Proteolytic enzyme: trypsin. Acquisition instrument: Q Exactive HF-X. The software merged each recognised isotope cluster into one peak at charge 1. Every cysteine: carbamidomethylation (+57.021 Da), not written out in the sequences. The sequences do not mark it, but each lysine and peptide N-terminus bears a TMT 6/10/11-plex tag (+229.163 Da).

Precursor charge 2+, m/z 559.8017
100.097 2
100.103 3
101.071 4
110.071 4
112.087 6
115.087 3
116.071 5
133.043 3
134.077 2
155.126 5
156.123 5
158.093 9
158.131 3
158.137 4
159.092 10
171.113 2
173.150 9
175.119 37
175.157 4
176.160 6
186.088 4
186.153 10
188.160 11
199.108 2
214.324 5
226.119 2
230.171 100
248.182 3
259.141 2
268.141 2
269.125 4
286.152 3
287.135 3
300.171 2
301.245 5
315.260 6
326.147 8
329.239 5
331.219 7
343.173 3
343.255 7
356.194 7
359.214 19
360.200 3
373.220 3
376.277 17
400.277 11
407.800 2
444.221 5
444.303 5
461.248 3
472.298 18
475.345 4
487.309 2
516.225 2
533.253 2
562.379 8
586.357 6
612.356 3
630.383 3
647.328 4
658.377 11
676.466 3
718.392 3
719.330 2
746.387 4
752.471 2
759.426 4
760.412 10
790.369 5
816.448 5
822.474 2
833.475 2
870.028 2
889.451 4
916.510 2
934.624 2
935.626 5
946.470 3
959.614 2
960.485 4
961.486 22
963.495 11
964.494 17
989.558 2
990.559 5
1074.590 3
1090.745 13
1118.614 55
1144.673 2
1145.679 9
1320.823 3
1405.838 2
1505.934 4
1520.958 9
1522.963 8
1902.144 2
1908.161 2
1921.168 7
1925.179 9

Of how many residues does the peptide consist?
The peptide has 7 residues.

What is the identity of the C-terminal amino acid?
R = arginine.

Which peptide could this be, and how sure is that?
VAWCPTR
Match probability: 0.95

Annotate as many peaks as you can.
  175.12 y1
  373.22 y3
  533.25 y4
  719.33 y5
  790.37 y6
  329.24 b1
  400.28 b2
  586.36 b3
  746.39 b4
  158.09 y1-NH3
  259.14 y2-NH3
  356.19 y3-NH3
  516.23 y4-NH3
  301.25 a1
  718.39 a4
  112.09 R-NH3 immonium
  133.04 C(cam) immonium
  159.09 W immonium
  230.17 cleaved tag

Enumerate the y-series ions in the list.
y1, y3, y4, y5 and y6.

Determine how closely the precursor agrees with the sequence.
Error -1.5 ppm vs. calculated m/z 559.8025.

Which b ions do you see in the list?
b1, b2, b3 and b4.